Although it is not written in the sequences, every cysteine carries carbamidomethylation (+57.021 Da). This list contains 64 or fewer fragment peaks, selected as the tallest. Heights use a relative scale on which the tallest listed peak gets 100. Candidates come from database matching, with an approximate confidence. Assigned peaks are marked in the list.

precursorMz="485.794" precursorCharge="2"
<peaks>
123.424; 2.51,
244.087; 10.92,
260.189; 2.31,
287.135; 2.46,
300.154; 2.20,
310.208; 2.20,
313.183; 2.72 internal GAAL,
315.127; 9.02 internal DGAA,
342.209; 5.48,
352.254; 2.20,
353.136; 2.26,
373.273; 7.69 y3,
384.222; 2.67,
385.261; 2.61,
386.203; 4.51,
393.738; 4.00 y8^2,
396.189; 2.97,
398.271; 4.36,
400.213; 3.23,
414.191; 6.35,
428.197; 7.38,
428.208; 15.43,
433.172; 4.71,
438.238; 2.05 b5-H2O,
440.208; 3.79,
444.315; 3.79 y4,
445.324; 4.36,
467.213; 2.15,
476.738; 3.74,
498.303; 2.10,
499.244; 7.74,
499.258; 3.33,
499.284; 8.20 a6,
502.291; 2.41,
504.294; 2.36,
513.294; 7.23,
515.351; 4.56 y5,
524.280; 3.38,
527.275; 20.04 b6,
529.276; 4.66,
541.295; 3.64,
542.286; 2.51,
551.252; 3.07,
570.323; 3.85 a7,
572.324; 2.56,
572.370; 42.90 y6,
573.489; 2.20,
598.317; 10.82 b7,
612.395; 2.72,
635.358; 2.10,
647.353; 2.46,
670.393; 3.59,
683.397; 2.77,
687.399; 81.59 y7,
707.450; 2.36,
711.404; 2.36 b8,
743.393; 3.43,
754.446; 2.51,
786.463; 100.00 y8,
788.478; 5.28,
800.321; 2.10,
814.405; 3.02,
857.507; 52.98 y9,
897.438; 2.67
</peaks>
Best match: IAVDGAALLK
Probability correct: 0.99
Mods: none; Formula: C44H79N11O13; Cleavages seen: 8 of 9; Stretches of unproven order: L9-K10

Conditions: The digesting enzyme was trypsin.